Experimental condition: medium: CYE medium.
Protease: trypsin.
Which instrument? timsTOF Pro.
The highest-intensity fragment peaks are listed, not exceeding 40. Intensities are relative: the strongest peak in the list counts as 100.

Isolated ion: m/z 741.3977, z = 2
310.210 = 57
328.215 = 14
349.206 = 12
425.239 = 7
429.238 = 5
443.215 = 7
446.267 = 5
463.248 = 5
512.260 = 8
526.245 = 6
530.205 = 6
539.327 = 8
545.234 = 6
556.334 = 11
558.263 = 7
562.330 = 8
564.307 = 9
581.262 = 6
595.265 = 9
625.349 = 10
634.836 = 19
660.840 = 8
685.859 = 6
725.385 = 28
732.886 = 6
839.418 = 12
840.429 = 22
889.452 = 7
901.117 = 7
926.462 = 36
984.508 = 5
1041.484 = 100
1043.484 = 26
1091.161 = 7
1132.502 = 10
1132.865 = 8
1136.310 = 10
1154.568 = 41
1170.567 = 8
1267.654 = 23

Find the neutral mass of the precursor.
1480.781 Da, i.e. (m/z − 1.00728) × 2.

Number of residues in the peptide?
13 amino acid residues.

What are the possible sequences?
LTLLDSNYVNTTK (0.99)

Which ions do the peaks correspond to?
310.210 b3-18 | 349.206 y3 | 463.248 y4 | 556.334 b5 | 562.330 y5 | 625.349 b6-18 | 725.385 y6 | 732.886 parent-17^2 | 839.418 y7 | 926.462 y8 | 1041.484 y9 | 1154.568 y10 | 1267.654 y11

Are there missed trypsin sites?
Missed sites: 0.

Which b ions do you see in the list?
b5.

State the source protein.
Outer membrane protein TolC (SAMN05444388_101684, A0A1M5H402), residues 161 to 173.

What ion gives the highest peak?
The ion at m/z 1041.484 is y9, corresponding to the last 9 residues (DSNYVNTTK), charge 1+.